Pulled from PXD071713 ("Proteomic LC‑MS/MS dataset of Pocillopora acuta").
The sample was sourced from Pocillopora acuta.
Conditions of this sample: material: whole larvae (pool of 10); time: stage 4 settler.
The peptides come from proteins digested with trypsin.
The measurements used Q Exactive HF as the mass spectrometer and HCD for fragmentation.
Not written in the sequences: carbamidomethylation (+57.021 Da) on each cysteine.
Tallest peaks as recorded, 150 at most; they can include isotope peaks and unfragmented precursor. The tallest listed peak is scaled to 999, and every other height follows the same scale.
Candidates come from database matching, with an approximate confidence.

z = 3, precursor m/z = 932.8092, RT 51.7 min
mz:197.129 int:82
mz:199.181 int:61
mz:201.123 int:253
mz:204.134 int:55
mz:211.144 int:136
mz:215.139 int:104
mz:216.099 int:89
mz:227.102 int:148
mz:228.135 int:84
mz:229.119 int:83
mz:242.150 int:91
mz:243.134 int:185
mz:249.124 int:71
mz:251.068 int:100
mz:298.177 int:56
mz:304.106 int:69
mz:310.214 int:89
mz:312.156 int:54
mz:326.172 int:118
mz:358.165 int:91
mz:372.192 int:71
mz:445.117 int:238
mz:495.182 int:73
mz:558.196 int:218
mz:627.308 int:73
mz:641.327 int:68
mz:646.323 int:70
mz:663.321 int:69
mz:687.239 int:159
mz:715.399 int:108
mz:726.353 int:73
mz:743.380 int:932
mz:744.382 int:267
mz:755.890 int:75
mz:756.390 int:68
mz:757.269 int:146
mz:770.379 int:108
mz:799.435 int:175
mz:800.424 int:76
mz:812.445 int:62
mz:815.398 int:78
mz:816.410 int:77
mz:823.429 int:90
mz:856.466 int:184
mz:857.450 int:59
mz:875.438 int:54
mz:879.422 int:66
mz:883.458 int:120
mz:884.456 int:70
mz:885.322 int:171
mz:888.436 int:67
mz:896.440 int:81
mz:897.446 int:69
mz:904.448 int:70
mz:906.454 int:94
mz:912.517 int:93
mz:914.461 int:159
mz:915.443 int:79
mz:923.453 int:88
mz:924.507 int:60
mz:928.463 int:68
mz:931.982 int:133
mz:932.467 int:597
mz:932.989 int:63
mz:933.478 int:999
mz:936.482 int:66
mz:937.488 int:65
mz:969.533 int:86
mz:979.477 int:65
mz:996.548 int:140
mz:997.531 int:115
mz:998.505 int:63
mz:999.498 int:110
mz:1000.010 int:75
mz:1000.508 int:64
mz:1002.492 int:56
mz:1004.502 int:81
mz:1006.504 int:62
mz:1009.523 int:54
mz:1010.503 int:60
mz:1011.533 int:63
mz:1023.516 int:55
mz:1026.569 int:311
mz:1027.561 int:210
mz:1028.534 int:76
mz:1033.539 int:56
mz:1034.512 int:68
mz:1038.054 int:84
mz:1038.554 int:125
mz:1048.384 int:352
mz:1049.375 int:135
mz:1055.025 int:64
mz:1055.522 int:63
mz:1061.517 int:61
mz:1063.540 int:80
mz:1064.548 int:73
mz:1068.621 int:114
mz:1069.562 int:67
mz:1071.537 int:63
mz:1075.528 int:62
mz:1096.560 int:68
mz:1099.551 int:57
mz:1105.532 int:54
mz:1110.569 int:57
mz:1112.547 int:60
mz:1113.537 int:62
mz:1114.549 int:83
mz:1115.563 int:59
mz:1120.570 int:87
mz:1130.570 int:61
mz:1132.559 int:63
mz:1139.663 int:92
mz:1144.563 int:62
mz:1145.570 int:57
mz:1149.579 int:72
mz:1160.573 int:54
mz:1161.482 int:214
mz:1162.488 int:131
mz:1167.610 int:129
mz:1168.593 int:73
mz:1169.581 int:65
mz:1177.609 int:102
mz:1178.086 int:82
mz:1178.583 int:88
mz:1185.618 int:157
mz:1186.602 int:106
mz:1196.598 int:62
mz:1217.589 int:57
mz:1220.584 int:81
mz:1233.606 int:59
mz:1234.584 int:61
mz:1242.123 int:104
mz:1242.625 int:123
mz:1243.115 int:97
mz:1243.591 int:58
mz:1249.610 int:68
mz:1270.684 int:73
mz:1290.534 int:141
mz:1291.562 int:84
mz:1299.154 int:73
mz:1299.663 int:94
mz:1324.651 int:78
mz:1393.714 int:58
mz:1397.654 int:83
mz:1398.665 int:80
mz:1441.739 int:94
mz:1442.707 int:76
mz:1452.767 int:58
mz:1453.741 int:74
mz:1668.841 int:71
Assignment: SLIEDLQSEISEKDNVIIEMYSLK [0.90]
Modified residues: none
Elemental formula: C122H202N28O44S
Explained intensity: 12%
Cleavages seen: 11 of 23
Order not fixed by the main ion series: S1-L2, D5-L6, S8-I10, S11-E12, K13-V16, M20-K24
Fragment matches:
y5: 641.33
y6 +E: 770.38
y7 +I: 883.46
y8 +I: 996.55
y12: 1452.77
y14 +SE: 1668.84
y17^2 +SEI: 999.50
y18^2 +Q: 1063.54
y20^2 +DL: 1177.61
y21^2 +E: 1242.12
b2 +SL: 201.12
b7: 799.44
y18-17^2: 1055.03
y20-18^2: 1168.59
y21-17^2: 1233.61
b10-18: 1110.57
b19-18^2: 1069.56
y7 M+1: 884.46
y18-17^2 M+1: 1055.52
y21^2 M+1: 1242.63